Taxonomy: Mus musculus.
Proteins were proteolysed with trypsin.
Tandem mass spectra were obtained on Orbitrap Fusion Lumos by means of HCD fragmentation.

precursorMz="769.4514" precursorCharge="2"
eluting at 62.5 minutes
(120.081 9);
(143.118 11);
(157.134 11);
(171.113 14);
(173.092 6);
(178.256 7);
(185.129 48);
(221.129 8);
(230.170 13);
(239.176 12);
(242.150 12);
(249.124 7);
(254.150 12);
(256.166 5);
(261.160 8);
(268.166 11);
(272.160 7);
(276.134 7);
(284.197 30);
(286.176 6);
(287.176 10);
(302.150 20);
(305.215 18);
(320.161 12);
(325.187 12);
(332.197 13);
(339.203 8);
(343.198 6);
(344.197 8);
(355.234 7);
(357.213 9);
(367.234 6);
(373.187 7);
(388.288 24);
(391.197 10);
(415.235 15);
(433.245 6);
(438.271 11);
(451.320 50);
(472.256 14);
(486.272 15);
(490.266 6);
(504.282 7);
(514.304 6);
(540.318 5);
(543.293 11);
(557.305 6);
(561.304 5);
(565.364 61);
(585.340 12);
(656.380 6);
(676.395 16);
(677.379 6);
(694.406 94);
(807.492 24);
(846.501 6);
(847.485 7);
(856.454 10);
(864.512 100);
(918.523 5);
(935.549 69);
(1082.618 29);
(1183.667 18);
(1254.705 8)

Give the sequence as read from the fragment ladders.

The uncharged mass of the precursor at m/z 769.4514 (2+) is 1536.888 Da.

Series: y; read from: C-terminus; start: water plus a proton (19.018):
y1 451.320: +432.302 = K(+304.21)
y2 565.364: +114.044 = N
y3 694.406: +129.042 = E
y4 807.492: +113.086 = L/I
y5 864.512: +57.020 = G
y6 935.549: +71.037 = A
y7 1082.618: +147.069 = F
y8 1183.667: +101.049 = T
y9 1254.705: +71.038 = A
MH+ - last y ion: 283.19 = a gap of unknown composition

b series (read from the N-terminus; start 1.007, a proton):
b2 185.129: +184.122 = a gap that fits A + L/I (order open)
b3 284.197: +99.068 = V
b4 355.234: +71.037 = A

Reading, N- to C-terminus: <184.122>VATFAGLENK[+304.2071] (unresolved stretches are given as masses). Leu and Ile weigh the same, so both are written L.

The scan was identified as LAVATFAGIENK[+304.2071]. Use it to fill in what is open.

184.122: LA, 184.121 by calculation
The whole peptide comes to 1536.884 Da, against 1536.888 measured.

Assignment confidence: almost certain
Marked peaks: immonium F at 120.08, int(AV-CO) at 143.12, a2 at 157.13, int(AV) at 171.11, int(AT) at 173.09, b2 at 185.13, int(TF-CO) at 221.13, int(AVA) at 242.15, int(TF) at 249.12, int(VAT-H2O) at 254.15, int(VAT) at 272.16, int(FAG) at 276.13, b3 at 284.20, int(ATF-H2O) at 302.15, tag ion at 305.22, int(ATF) at 320.16, int(AVAT) at 343.20, b4 at 355.23, int(ATFA) at 391.20, b5-H2O at 438.27, y1 at 451.32, y2 at 565.36, b6-H2O at 585.34, b7-H2O at 656.38, y3-H2O at 676.40, y3 at 694.41, y4 at 807.49, y5-H2O at 846.50, y5-NH3 at 847.49, y5 at 864.51, y6-NH3 at 918.52, y6 at 935.55, y7 at 1082.62, y8 at 1183.67, y9 at 1254.71